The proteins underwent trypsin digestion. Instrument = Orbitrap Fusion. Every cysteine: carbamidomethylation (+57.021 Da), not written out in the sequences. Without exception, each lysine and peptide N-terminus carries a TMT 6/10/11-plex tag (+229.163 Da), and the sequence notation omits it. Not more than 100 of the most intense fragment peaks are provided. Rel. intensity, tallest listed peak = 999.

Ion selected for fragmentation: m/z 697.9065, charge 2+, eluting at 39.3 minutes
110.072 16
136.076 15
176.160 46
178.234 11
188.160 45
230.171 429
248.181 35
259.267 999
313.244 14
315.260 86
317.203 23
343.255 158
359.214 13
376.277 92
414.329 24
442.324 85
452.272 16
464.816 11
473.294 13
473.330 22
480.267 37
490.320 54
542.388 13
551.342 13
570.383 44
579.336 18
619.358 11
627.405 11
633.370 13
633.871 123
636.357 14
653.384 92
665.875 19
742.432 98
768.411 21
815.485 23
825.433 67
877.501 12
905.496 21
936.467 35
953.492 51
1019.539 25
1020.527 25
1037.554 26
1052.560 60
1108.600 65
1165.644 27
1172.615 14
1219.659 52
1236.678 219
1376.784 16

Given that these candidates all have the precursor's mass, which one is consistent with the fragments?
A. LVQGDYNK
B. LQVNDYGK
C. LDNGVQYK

Candidate A: LVQGDYNK. b and y ions matched in the spectrum: 14 for A, 6 for B and 4 for C.

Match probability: 99%
Assigned peaks:
136.08 Y immonium
230.17 intact tag
315.26 a1+
343.26 b1+
376.28 y1+
414.33 a2+
442.32 b2+
473.29 y2-NH3+
490.32 y2+
542.39 a3+
570.38 b3+
627.41 b4+
636.36 y3-NH3+
653.38 y3+
742.43 b5+
768.41 y4+
825.43 y5+
877.50 a6+
905.50 b6+
936.47 y6-NH3+
953.49 y6+
1019.54 b7+
1052.56 y7+